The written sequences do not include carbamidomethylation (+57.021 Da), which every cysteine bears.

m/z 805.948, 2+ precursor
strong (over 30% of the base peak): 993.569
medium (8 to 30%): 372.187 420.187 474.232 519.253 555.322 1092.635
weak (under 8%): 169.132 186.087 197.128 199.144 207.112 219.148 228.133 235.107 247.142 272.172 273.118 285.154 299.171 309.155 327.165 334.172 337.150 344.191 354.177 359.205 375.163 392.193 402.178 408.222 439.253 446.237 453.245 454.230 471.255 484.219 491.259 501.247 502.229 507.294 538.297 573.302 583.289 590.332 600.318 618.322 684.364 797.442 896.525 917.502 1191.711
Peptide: FSGQVVPVIEPVSPR (near certain, 99%)
PTMs: none | Monoisotopic mass: 1609.8828 Da | Stretches of unproven order: F1-S2, G3-Q4, P11-V12, P14-R15
Peaks accounted for:
| m/z | ion |
|---|---|
| 993.57 | y9 |
| 1092.64 | y10 |
| 555.32 | y5 |
| 420.19 | b4 |
| 519.25 | b5 |
| 372.19 | int. SGQV |
| 235.11 | b2 |
| 273.12 | int. SGQ |
| 1191.71 | y11 |
| 797.44 | y7 |
| 186.09 | int. GQ |
| 684.36 | y6 |
| 491.26 | a5 |
| 285.15 | int. GQV |
| 502.23 | b5-NH3 |
| 228.13 | int. QV |
| 501.25 | b5-H2O |
| 618.32 | b6 |
| 538.30 | y5-NH3 |
| 207.11 | a2 |
| 590.33 | a6 |
| 169.13 | int. VP-CO |
| 439.25 | int. PVIE |
| 197.13 | int. VP |
| 600.32 | b6-H2O |
| 896.53 | y8 |
| 199.14 | int. VV |
| 392.19 | a4 |
| 402.18 | b4-H2O |
| 359.21 | y3 |
| 272.17 | y2 |

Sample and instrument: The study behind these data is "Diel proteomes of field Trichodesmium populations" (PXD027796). The sample: organism: Trichodesmium; material: colonies of mixed morphology; setting: open ocean surface, subtropical Atlantic; extract: SDS protein extract, tryptic digest. Enzyme: trypsin. MS used: Q Exactive HF.